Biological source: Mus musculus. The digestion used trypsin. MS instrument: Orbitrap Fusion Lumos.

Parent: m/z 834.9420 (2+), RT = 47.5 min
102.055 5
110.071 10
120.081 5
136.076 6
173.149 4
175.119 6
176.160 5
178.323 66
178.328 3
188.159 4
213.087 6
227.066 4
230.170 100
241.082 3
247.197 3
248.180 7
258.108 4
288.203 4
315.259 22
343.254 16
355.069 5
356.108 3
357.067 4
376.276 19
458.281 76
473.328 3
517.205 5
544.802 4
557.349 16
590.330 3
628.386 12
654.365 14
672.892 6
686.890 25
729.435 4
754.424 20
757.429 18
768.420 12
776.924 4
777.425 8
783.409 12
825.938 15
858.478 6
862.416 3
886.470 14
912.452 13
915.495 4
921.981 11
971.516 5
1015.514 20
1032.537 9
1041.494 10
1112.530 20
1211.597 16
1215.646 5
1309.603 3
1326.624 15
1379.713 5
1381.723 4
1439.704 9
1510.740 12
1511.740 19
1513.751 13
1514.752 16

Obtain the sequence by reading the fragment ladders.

The precursor at m/z 834.9420, charge 2+, has a neutral mass of 1667.869 Da.

y series, C-terminal end first, starting from the mass of water plus a proton (19.018):
y? 654.365: +635.347 = an open gap
y? 783.409: +129.044 = E
y? 912.452: +129.043 = E
y? 1041.494: +129.042 = E
y? 1112.530: +71.036 = A
y? 1211.597: +99.067 = V
y? 1326.624: +115.027 = D
Subtracting the last y ion from MH+: 342.25 = L/I with the terminal +229.16

The b-ion series, read from the N-terminus, with a start of 1.007 (one proton):
b1 343.254: +342.247 = L/I with the terminal +229.16
b2 458.281: +115.027 = D
b3 557.349: +99.068 = V
b4 628.386: +71.037 = A
b5 757.429: +129.043 = E
b6 886.470: +129.041 = E
b7 1015.514: +129.044 = E
What remains between the final b ion and the whole peptide (MH+, less water)? 635.35 = an open gap

Partial sequence: [+229.1629]-LDVAEEE<635.347>. Mass does not tell L from I, so L stands for either.

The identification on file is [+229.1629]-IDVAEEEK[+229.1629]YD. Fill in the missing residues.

635.347: K[+229.1629]YD, 635.348 by calculation
Calculated mass 1667.866 Da; observed 1667.869 Da.

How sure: almost certain, 99%
Marked peaks:
ion	m/z
immonium E	102.055
immonium Y	136.076
cleaved tag	230.170
a1	315.259
b1	343.254
b2	458.281
b3	557.349
b4	628.386
y3	654.365
b8^2	686.890
a5	729.435
b5	757.429
b9^2	768.420
y4	783.409
p-H2O^2	825.938
a6	858.478
b6	886.470
y5	912.452
b7	1015.514
y6	1041.494
y7	1112.530
y8	1211.597
y9-NH3	1309.603
y9	1326.624